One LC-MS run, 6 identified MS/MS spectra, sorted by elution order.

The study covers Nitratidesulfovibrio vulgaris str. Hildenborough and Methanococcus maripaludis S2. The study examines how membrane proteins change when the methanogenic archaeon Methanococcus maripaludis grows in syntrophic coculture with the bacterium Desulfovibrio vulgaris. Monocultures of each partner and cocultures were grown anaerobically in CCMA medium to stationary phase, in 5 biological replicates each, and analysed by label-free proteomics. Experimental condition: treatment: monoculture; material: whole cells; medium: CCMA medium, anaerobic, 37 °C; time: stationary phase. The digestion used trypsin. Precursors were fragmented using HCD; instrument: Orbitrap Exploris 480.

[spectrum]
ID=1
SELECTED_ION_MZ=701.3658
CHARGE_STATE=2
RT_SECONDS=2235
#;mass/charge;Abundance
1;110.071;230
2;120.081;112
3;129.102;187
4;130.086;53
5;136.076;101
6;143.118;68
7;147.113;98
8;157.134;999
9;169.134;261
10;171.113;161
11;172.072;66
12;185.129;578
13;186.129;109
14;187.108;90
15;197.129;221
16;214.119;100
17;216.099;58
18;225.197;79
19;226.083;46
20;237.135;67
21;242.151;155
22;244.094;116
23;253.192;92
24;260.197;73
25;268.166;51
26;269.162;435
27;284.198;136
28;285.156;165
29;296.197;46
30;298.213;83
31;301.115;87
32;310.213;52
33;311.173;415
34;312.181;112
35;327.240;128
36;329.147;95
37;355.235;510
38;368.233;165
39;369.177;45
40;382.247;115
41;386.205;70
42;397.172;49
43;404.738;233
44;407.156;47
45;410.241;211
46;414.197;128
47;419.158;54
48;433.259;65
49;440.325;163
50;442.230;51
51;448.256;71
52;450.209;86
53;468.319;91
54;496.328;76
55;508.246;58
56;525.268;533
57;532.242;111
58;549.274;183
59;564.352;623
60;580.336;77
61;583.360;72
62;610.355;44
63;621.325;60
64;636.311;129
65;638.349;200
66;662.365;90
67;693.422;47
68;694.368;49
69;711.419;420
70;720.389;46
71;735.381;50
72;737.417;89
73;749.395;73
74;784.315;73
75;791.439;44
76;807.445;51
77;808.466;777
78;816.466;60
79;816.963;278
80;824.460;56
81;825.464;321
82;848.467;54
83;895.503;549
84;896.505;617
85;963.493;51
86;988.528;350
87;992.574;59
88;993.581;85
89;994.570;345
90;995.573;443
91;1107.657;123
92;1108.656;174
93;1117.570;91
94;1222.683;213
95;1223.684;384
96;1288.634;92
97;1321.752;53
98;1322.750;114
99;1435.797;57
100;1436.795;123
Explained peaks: {"imm H": 110.071, "imm F": 120.081, "imm Y": 136.076, "a2": 143.118, "b2": 171.113, "y2": 269.162, "b3": 285.156, "int(PVV)": 296.197, "int(GNE)": 301.115, "y3": 368.233, "a4": 386.205, "b4-NH3": 397.172, "int(NEY)": 407.156, "b4": 414.197, "int(PVVH)": 433.259, "y5": 564.352, "y11-NH3^2+": 636.311, "y6": 711.419, "y7": 825.464, "y8": 988.528, "y9": 1117.570, "y11": 1288.634}
Peptide candidates:
- LGNEYNFPVVHL, 0.99
Bond coverage: 9 of 11
Termini: one end was not made by the enzyme
Order not shown by the fragments: P8-V9, H11-L12

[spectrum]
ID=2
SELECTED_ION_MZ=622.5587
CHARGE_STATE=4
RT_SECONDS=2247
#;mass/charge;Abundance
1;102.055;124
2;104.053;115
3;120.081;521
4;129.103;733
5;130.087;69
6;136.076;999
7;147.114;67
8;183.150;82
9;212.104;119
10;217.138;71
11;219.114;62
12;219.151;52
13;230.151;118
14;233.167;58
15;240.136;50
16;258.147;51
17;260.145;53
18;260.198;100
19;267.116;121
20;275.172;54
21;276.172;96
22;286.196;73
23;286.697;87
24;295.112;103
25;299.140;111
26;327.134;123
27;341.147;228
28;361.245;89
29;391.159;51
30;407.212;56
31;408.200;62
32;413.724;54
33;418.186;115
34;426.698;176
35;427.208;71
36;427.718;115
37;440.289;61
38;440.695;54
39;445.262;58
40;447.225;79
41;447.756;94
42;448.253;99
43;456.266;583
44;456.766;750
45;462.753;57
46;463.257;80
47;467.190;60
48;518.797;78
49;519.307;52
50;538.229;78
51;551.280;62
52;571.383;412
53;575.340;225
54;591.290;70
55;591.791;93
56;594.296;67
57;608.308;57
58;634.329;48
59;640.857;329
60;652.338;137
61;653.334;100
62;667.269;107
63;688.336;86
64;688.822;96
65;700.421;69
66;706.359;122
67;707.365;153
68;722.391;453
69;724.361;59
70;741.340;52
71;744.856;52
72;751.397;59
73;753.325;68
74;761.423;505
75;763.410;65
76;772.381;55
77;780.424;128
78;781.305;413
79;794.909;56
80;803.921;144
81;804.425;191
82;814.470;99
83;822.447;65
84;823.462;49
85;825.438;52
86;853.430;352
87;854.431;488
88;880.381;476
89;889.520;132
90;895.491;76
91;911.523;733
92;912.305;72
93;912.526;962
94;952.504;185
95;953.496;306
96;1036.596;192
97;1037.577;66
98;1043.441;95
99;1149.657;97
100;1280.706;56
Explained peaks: {"imm E": 102.055, "imm M": 104.053, "imm F": 120.081, "y1-H2O": 129.103, "y1-NH3": 130.087, "imm Y": 136.076, "y1": 147.114, "y2-NH3": 258.147, "y2": 275.172, "b7^2+": 391.159, "b8^2+": 440.695, "y7^2+": 445.262, "b4": 467.190, "y8^2+": 518.797, "b5": 538.229, "y9^2+": 575.340, "y10^2+": 640.857, "b6": 667.269, "y11^2+": 722.391, "y6": 761.423, "b7": 781.305, "y12-H2O^2+": 794.909, "y12^2+": 803.921, "y12^2+ 13C": 804.425, "b8": 880.381, "y7": 889.520, "y8": 1036.596, "b9": 1043.441, "y9": 1149.657, "y10": 1280.706}
Peptide candidates:
- AEEHAENVYYMLFKPEFLQK with an M+1 precursor, 0.99
Bond coverage: 13 of 19
Order not shown by the fragments: A1-H4, P15-L18

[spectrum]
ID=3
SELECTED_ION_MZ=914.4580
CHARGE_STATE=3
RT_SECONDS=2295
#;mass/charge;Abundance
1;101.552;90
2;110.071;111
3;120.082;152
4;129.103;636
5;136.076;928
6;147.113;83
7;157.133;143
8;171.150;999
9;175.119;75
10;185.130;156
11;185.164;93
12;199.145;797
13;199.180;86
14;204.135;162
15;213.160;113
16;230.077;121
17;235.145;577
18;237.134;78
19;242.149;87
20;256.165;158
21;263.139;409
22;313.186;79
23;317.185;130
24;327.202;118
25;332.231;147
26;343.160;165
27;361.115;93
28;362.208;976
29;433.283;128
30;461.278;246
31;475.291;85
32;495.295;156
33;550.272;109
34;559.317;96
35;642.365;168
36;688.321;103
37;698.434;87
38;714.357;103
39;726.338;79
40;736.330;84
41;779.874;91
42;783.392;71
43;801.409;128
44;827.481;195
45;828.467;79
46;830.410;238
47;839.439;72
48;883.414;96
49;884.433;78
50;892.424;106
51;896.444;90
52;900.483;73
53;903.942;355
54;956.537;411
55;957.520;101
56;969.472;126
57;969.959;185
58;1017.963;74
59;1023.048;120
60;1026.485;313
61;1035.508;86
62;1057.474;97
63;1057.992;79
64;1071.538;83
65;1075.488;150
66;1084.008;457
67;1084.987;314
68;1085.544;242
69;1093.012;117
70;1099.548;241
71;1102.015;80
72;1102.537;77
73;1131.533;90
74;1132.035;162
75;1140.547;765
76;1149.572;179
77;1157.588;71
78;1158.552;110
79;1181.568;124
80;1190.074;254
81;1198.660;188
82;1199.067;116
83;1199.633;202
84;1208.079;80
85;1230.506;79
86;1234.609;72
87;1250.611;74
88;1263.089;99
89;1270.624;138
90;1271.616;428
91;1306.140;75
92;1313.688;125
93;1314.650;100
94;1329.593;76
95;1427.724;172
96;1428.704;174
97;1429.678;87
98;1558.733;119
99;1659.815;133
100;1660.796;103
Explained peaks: {"imm F": 120.082, "y1-H2O": 129.103, "imm Y": 136.076, "y1": 147.113, "a2": 171.150, "int(VL-CO)": 185.164, "b2": 199.145, "y2": 204.135, "int(VL)": 213.160, "int(DN)": 230.077, "int(VY-CO)": 235.145, "int(VY)": 263.139, "y3": 332.231, "b3": 362.208, "a4": 433.283, "b4": 461.278, "int(VYVL)": 475.291, "y4": 495.295, "y5": 642.365, "y12^2+": 714.357, "y13^2+": 779.874, "y7": 827.481, "y14^2+": 830.410, "y15^2+": 903.942, "y8": 956.537, "y16^2+": 969.472, "y17-NH3^2+": 1017.963, "y17^2+": 1026.485, "y18-NH3^2+": 1075.488, "y18^2+": 1084.008, "y19-H2O^2+": 1131.533, "y19-NH3^2+": 1132.035, "y19^2+": 1140.547, "y20-NH3^2+": 1181.568, "y20^2+": 1190.074, "y10": 1198.660, "y21-NH3^2+": 1263.089, "y21^2+": 1271.616, "y11": 1313.688, "y12": 1427.724, "y14": 1659.815}
Peptide candidates:
- VVYVLDNMFTMNDLEEGKFYKGK with an M+1 precursor, 0.99
Bond coverage: 19 of 22
Order not shown by the fragments: L14-E15, G17-K18

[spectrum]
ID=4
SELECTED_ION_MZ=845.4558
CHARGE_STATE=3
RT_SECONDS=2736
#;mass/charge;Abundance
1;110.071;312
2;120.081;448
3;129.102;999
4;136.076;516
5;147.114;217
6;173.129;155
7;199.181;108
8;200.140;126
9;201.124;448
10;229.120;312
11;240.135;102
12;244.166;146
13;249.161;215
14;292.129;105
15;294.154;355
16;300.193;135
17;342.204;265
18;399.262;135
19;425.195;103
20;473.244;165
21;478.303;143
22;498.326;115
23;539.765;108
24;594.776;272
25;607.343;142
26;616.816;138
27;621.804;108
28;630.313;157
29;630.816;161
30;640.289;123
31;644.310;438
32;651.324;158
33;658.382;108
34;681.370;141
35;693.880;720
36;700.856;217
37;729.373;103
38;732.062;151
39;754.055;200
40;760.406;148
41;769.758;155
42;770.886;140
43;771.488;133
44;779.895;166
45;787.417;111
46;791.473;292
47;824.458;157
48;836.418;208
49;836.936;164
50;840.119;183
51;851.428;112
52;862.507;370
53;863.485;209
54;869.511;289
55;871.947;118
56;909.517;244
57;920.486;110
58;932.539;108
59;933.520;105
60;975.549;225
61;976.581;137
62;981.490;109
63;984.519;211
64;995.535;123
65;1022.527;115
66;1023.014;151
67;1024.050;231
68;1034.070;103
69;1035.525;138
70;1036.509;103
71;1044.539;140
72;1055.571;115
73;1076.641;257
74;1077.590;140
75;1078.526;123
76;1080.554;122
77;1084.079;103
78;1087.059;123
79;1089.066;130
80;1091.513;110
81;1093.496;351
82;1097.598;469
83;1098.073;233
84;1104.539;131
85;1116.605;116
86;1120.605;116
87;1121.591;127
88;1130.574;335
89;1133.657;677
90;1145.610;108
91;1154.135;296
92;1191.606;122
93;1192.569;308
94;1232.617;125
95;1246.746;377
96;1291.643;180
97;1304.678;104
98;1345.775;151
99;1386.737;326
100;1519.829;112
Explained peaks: {"imm H": 110.071, "imm F": 120.081, "a2": 129.102, "imm Y": 136.076, "y1": 147.114, "b3": 294.154, "b4": 425.195, "y4": 478.303, "b11^2+": 594.776, "y5": 607.343, "b7": 640.289, "b12^2+": 644.310, "b13^2+": 700.856, "b14^2+": 729.373, "b15-H2O^2+": 770.886, "b15^2+": 779.895, "y7": 791.473, "b16^2+": 836.418, "y8": 862.507, "b17^2+": 871.947, "y10": 1076.641, "b22^2+": 1120.605, "y11": 1133.657, "y12": 1246.746}
Peptide candidates:
- VGHMGSAKEYQVLGTLAAIELAFK with an M+1 precursor, 0.99
Bond coverage: 14 of 23
Order not shown by the fragments: V1-H3, G5-A7, K8-Q11, A18-I19, L21-A22

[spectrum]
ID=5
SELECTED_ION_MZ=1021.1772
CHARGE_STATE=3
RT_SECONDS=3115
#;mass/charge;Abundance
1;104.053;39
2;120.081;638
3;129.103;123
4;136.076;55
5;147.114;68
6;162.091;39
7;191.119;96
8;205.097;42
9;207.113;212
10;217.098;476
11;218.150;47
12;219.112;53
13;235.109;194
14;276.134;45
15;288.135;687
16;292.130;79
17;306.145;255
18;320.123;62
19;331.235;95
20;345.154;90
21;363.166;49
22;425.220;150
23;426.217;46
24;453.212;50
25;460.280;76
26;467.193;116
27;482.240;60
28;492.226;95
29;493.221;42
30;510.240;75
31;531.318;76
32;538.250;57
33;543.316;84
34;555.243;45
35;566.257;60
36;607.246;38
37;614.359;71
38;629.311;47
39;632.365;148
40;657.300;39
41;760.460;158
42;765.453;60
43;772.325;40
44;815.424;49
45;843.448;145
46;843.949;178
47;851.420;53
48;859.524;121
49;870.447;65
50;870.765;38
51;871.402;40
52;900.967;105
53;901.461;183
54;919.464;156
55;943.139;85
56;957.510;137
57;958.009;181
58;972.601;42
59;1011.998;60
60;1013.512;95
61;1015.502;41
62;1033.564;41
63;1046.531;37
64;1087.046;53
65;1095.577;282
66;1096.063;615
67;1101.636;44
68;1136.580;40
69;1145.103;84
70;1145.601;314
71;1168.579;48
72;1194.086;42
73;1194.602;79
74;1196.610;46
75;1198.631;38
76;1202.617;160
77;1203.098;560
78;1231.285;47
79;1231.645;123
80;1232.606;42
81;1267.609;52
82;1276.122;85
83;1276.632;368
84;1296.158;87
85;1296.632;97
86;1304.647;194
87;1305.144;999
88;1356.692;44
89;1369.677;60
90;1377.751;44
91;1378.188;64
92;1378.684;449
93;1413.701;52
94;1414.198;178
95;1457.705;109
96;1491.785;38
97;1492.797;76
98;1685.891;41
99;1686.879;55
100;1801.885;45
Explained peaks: {"imm F": 120.081, "y1-H2O": 129.103, "y1": 147.114, "int(AF-CO)": 191.119, "int(FG)": 205.097, "a2": 207.113, "b2-H2O": 217.098, "y2": 218.150, "int(AF)": 219.112, "b2": 235.109, "int(AFG)": 276.134, "b3-H2O": 288.135, "b3": 306.145, "int(GFD)": 320.123, "y3": 331.235, "int(SAFG)": 363.166, "a4": 425.220, "b4": 453.212, "y4": 460.280, "int(FGFD)": 467.193, "a5": 482.240, "b5-H2O": 492.226, "b5": 510.240, "y5": 531.318, "y6-H2O": 614.359, "a6": 629.311, "y6": 632.365, "b6": 657.300, "y7": 760.460, "b7": 772.325, "y14^2+": 815.424, "y15^2+": 843.949, "y8": 859.524, "b8": 871.402, "y16^2+": 901.461, "y25^3+": 943.139, "y17^2+": 958.009, "y9": 972.601, "y18-H2O^2+": 1013.512, "precursor-NH3^3+": 1015.502, "y19-H2O^2+": 1087.046, "y19^2+": 1096.063, "y10": 1101.636, "y20-H2O^2+": 1136.580, "y20^2+": 1145.601, "y21-H2O^2+": 1194.086, "y21-NH3^2+": 1194.602, "y21^2+": 1203.098, "y22-H2O^2+": 1267.609, "y22^2+": 1276.632, "y23-H2O^2+": 1296.158, "y23-NH3^2+": 1296.632, "y23^2+": 1305.144, "y24-H2O^2+": 1369.677, "y12": 1377.751, "y24^2+": 1378.684, "y25^2+": 1414.198, "y26^2+": 1457.705, "y13": 1492.797, "y15": 1686.879, "y16": 1801.885}
Peptide candidates:
- FSAFGFDVFEIDGHN[+0.9840]FEEIVKTAELAK, 0.90
Bond coverage: 24 of 26
Order not shown by the fragments: F9-E10, F16-E17

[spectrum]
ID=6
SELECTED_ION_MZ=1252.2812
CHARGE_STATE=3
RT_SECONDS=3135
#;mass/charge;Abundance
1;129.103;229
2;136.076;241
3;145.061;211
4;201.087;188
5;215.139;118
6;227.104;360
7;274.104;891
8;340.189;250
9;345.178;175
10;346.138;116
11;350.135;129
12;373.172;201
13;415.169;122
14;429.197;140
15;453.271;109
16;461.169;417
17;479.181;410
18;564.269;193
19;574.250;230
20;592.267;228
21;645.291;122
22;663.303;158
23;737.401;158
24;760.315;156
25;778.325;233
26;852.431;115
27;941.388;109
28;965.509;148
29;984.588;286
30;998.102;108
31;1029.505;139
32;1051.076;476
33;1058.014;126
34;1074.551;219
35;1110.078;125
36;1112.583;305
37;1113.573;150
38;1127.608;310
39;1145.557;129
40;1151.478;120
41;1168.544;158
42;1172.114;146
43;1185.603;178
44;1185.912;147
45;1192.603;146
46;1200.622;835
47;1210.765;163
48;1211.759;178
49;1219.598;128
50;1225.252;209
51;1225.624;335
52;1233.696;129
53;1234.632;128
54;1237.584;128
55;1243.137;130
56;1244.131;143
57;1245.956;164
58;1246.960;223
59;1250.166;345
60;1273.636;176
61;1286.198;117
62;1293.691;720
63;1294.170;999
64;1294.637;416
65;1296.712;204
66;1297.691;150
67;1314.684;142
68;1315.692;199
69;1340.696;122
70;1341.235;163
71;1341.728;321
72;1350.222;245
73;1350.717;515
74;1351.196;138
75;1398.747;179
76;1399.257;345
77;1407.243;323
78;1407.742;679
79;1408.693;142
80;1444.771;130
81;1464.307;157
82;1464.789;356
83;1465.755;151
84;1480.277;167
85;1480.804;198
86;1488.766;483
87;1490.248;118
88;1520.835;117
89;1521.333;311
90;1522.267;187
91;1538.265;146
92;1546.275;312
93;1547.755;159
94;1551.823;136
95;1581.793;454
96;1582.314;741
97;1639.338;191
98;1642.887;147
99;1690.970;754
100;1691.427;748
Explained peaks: {"y1-H2O": 129.103, "imm Y": 136.076, "b2": 201.087, "b3-H2O": 346.138, "int(AYD)": 350.135, "b4-H2O": 461.169, "b4": 479.181, "y5-NH3": 564.269, "b5-H2O": 574.250, "b5": 592.267, "b6-H2O": 645.291, "b6": 663.303, "y6": 737.401, "b7-H2O": 760.315, "b7": 778.325, "y7": 852.431, "b8": 941.388, "y8": 965.509, "y19^2+": 1051.076, "y9": 1112.583, "b10-NH3": 1151.478, "b10": 1168.544, "y21^2+": 1172.114, "y22^2+": 1200.622, "precursor-H2O^3+": 1245.956, "y23^2+": 1250.166, "y24^2+": 1293.691, "y11": 1296.712, "y25-H2O^2+": 1341.235, "y25-NH3^2+": 1341.728, "y25^2+": 1350.222, "y25^2+ 13C": 1350.717, "y26-NH3^2+": 1398.747, "y26-NH3^2+ 13C": 1399.257, "y26^2+": 1407.243, "y26^2+ 13C": 1407.742, "y27-NH3^2+": 1480.277, "y13": 1480.804, "y27^2+": 1488.766, "y28^2+": 1546.275, "y29^2+": 1581.793}
Peptide candidates:
- EAYDLADYNLSVGNQPHSEVAALAIFLDRFTEGK with an M+1 precursor, 0.85
Bond coverage: 18 of 33
Order not shown by the fragments: E1-A2, Y3-D4, N14-Q15, P16-A21, A22-L23, A24-I25, R29-K34